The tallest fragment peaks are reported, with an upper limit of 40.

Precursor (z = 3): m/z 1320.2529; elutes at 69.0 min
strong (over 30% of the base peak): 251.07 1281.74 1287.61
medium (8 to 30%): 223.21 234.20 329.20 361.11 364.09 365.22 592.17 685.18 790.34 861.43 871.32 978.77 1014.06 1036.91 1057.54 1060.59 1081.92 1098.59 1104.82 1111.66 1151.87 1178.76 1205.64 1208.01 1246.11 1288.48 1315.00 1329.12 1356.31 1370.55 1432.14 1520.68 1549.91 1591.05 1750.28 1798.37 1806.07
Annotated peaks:
329.20 → y3+ +GPR
871.32 → y7+
1549.91 → y26++
1798.37 → y31++
251.07 → b2+ +IH
364.09 → b3+ +I
592.17 → b5+ +NN
861.43 → b8+ +GPD
1057.54 → b10+ +PV
1246.11 → b22++
1370.55 → y12-H3PO4+
1178.76 → y20-H3PO4++
1329.12 → y23-H3PO4++
1806.07 → y32-H3PO4++
223.21 → a2+
1287.61 → precursor-H3PO4+++
Assignment: IHINNGPDPVFATEEVNKEEQEGS(ph)DEEWEQVGPR [65%]
Observed mass: 3957.737 Da

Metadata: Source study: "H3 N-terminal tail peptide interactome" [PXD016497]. The sample is from Xenopus laevis. Conditions of this sample: material: egg extract; extract: biotinylated H3.3 N-terminal tail peptide pull-down, streptavidin beads. The protein sample was treated with trypsin for digestion. Mass spectrometer: Orbitrap Fusion. Fragmentation method: HCD. Low-resolution MS/MS; allow 0.5 m/z on fragment masses.